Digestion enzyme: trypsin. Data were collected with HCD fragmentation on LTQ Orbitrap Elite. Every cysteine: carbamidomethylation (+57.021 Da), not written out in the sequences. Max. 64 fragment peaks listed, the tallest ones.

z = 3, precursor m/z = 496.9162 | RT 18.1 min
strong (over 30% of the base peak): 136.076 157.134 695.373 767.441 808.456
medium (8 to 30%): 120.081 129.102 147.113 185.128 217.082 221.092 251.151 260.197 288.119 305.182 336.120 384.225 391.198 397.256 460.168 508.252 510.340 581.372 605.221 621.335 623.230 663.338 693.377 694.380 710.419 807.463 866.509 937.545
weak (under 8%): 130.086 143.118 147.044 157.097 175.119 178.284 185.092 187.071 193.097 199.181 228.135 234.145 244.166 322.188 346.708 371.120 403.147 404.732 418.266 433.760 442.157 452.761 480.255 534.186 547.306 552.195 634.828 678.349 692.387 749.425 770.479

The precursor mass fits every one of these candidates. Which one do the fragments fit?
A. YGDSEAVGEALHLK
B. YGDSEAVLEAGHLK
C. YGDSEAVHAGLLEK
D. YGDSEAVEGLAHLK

A fits best. Totals of matched b and y ions: 17 for A, 14 for B, 12 for C and 15 for D.

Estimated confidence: 99%
Fragment ions: y1-H2O 129.102, y1-NH3 130.086, Y immonium 136.076, y1 147.113, internal VG 157.097, internal AL-CO 157.134, internal AL 185.128, internal GE 187.071, a2 193.097, internal SE 217.082, b2 221.092, internal AVG 228.135, internal LH 251.151, y2 260.197, internal SEA 288.119, internal ALH 322.188, b3 336.120, y6-H2O++ 346.708, y7++ 384.225, y3 397.256, internal DSEA 403.147, y8++ 433.760, y4 510.340, b5-H2O 534.186, b5 552.195, y5 581.372, b6-H2O 605.221, b6 623.230, y12++ 634.828, y13++ 663.338, y6 710.419, y7-H2O 749.425, y7 767.441, y8 866.509, y9 937.545